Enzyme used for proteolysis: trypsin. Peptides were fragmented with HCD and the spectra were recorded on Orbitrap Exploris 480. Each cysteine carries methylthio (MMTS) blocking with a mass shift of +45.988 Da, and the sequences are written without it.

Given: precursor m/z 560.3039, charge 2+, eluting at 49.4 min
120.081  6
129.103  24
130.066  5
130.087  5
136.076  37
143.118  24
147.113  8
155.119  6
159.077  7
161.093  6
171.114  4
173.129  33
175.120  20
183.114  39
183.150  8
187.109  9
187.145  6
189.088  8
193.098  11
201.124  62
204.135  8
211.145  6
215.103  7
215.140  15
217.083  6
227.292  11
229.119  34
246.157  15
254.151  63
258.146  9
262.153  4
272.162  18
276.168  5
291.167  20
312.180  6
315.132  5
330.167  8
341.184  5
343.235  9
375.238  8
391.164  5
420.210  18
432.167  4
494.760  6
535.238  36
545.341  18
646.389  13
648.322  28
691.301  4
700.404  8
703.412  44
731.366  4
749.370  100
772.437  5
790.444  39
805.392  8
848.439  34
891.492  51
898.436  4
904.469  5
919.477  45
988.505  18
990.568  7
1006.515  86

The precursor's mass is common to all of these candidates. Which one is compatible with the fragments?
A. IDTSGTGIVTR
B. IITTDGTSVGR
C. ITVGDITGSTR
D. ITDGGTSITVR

A, that is, IDTSGTGIVTR. Count the b and y ions that match: 11 for A, 2 for B, 5 for C and 6 for D.

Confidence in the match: high
Peak labels:
175.12  y1
276.17  y2
375.24  y3
545.34  y5
646.39  y6
703.41  y7
790.44  y8
891.49  y9
1006.52  y10
229.12  b2
330.17  b3
772.44  y8-18
988.51  y10-18
494.76  y10-18(2+)
201.12  a2
254.15  internal TGI-18
272.16  internal TGI